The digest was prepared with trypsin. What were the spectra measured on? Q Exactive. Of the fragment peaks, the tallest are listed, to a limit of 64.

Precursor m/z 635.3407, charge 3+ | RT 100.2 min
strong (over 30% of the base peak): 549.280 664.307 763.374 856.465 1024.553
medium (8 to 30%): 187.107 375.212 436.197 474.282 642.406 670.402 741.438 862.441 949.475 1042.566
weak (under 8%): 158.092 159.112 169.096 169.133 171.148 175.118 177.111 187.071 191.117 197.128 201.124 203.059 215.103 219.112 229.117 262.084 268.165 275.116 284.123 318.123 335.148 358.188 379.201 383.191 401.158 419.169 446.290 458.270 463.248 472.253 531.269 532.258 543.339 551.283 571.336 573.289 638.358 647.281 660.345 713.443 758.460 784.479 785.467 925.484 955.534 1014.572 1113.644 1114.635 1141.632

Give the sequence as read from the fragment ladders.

The precursor ion (m/z 635.3407, charge 3+) has a neutral mass of 1903.000 Da.

y ladder, starting at 19.018 for water plus a proton, read from the C-terminus:
y1 175.118: +156.100 = R
y2 335.148: +160.030 = C(+57.02)
y3 436.197: +101.049 = T
y4 549.280: +113.083 = L/I
y5 664.307: +115.027 = D
y6 763.374: +99.067 = V
y7 862.441: +99.067 = V
y8 949.475: +87.034 = S
From: last y ion; to: whole peptide (MH+); difference: 954.53 = a gap, not read here

b ions: N-terminus first, starting mass one proton (1.007):
b2 219.112: +218.105 = maybe A + F; order not shown
b3 375.212: +156.100 = R
b4 474.282: +99.070 = V
b5 571.336: +97.054 = P
b6 670.402: +99.066 = V
b7 741.438: +71.036 = A
b8 856.465: +115.027 = D
b9 955.534: +99.069 = V
b10 1042.566: +87.032 = S
b11 1141.632: +99.066 = V

Partial sequence: <gap 218.105>RVPVADVSVVDLTC(+57.02)R. L is written for L/I.

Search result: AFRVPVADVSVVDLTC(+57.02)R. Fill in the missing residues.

218.105 = AF (calculated 218.106)
Calculated mass 1902.999 Da; observed 1903.000 Da.

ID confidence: 99%
Fragment assignments:
mz,ion
158.092,y1-17
159.112,int VS-28
169.096,int VS-18
169.133,int VP-28
175.118,y1
187.071,int AD
187.107,int VS
191.117,a2
197.128,int VP
201.124,int DL-28
215.103,int DV
219.112,b2
229.117,int DL
262.084,int TC(+57.02)
268.165,int PVA
318.123,y2-17
335.148,y2
358.188,b3-17
375.212,b3
383.191,int PVAD
419.169,y3-17
436.197,y3
446.290,a4
474.282,b4
531.269,y4-18
532.258,y4-17
543.339,a5
549.280,y4
571.336,b5
573.289,y10-18^2+
642.406,a6
647.281,y5-17
664.307,y5
670.402,b6
713.443,a7
741.438,b7
763.374,y6
856.465,b8
862.441,y7
949.475,y8
955.534,b9
1014.572,a10
1024.553,b10-18
1042.566,b10
1113.644,a11
1141.632,b11